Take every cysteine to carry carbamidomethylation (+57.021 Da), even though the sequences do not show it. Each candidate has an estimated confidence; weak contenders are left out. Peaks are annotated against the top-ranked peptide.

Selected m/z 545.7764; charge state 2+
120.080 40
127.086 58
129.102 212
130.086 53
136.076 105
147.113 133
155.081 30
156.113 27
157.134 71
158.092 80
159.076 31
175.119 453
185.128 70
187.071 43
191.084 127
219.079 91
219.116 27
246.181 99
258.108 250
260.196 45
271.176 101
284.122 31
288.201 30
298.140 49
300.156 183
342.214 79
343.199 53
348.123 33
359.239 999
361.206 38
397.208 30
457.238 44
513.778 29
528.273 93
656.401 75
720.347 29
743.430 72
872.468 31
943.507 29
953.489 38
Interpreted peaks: {"y_1 +K": 147.113, "y_2 +L": 260.196, "y_6": 656.401, "y_7 +S": 743.430, "y_8 +E": 872.468, "y_9 +A": 943.507, "b_2 +M(+15.99)A": 219.079, "b_3 +E": 348.123, "y_1-H2O": 129.102, "y_1-NH3": 130.086, "b_2-CH4SO": 155.081, "b_3-CH4SO": 284.122, "a_2": 191.084, "prec-CH4SO++": 513.778}
Ranked matches:
* M(+15.99)AESPAEVLK, 99%
Error: +0.6 ppm | Matched intensity: 24% | Stretches of unproven order: P5-V8

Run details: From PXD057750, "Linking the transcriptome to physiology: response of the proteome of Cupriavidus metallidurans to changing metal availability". The origin of the sample is Cupriavidus metallidurans CH34. The sample: medium: Tris-buffered mineral salt medium with sodium gluconate. Digest: trypsin. The measurements used Orbitrap Exploris 480 as the mass spectrometer and HCD for fragmentation.